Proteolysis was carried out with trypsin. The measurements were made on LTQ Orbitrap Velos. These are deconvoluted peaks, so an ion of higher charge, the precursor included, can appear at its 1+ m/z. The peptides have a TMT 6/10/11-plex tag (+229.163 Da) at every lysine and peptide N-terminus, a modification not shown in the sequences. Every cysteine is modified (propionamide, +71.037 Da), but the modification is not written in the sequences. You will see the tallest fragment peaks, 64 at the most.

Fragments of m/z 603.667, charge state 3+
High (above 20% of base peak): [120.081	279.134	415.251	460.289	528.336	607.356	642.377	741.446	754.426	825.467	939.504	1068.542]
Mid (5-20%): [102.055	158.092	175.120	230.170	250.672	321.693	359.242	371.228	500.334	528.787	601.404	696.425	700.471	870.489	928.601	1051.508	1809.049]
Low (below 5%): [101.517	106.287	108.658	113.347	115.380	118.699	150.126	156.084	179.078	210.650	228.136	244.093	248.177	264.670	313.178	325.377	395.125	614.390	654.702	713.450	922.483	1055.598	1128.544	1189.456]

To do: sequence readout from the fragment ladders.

Taking the precursor at m/z 603.667 with its charge of 3+, we get a neutral mass of 1807.979 Da.

Beginning at water plus a proton (19.018), read the y ions from the C-terminus:
y1 175.120: +156.102 = R
y3 359.242: +184.122 = a gap (could be A + L/I, in either order)
y4 460.289: +101.047 = T
y5 607.356: +147.067 = F
y6 754.426: +147.070 = F
y7 825.467: +71.041 = A
y8 939.504: +114.037 = N
y9 1068.542: +129.038 = E
Final y -> MH+: 740.44 = an unresolved gap

b series (read from the N-terminus; start 1.007, a proton):
b2 415.251: +414.244 = a gap (could be A + N, or G + Q, after taking off the terminal +229.16, in either order)
b3 528.336: +113.085 = L/I
b4 642.377: +114.041 = N
b5 741.446: +99.069 = V
b6 870.489: +129.043 = E

From these steps alone: [414.244]LNVENAFFT[184.122]R. Mass does not tell L from I, so L stands for either.

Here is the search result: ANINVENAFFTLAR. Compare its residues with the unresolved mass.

414.244 = (tmt)-AN (calculated 414.243)
184.122 = LA (calculated 184.121)
Whole peptide: calculated 1807.978 Da, measured 1807.979.

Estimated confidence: firm
Fragment annotation:
642.377 → b4
607.356 → y5
939.504 → y8
754.426 → y6
528.336 → b3
415.251 → b2
741.446 → b5
825.467 → y7
120.081 → Imm-F
1068.542 → y9
460.289 → y4
870.489 → b6
175.120 → y1
102.055 → Imm-E
359.242 → y3
230.170 → intact tag
500.334 → a3
158.092 → y1-17
228.136 → int. NI
713.450 → a5
922.483 → y8-17
244.093 → int. EN